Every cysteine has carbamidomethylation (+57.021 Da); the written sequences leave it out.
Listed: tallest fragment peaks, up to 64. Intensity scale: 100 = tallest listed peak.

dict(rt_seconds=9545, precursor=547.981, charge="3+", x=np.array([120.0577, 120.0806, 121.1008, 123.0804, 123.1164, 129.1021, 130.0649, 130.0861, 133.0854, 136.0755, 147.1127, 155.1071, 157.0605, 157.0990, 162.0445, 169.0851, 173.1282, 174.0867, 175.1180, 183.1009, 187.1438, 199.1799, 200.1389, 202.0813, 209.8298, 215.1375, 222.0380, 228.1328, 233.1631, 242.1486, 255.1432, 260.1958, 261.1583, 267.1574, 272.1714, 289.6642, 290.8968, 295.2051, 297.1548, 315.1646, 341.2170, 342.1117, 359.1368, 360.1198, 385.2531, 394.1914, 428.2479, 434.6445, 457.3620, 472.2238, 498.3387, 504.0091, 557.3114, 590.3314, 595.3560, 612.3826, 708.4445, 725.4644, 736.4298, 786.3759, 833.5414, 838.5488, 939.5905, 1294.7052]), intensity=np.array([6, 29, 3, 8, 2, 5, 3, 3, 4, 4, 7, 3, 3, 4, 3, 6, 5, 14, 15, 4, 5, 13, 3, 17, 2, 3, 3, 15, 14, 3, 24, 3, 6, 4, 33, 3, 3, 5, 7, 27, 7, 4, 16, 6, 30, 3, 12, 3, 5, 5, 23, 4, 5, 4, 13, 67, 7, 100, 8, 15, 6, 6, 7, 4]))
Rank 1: NSLIQM(+15.99)TILNLLPR
Confidence in the match: confident
Modifications: oxidation on M6
Chemical formula: C72H128N20O21S
Calculated monoisotopic mass: 1640.9284 Da
Share of listed intensity explained: 66%
Bond coverage: 11 of 13
Source protein: Serine/threonine-protein kinase mTOR (MTOR, P42345)
Position in protein: 385-398
Observed mass: 1640.921 Da
Fragment assignments:
mz,ion
174.09,a2
175.12,y1
187.14,int. TI-28
200.14,int. LN-28
202.08,b2
215.14,int. TI
228.13,int. LN
242.15,int. IQ
255.14,y2-17
272.17,y2
297.15,b3-18
315.16,b3
341.22,int. ILN
385.25,y3
428.25,b4
498.34,y4
595.36,y5-17
612.38,y5
708.44,y6-17
725.46,y6
786.38,b7-18
838.55,y7
939.59,y8

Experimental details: The sample material stems from Homo sapiens. Sample conditions: run type: fraction series; strain: HEK293; material: cells; dose: 1 mg peptide; fraction: 06. The peptides result from digestion with trypsin. Fragmentation: HCD.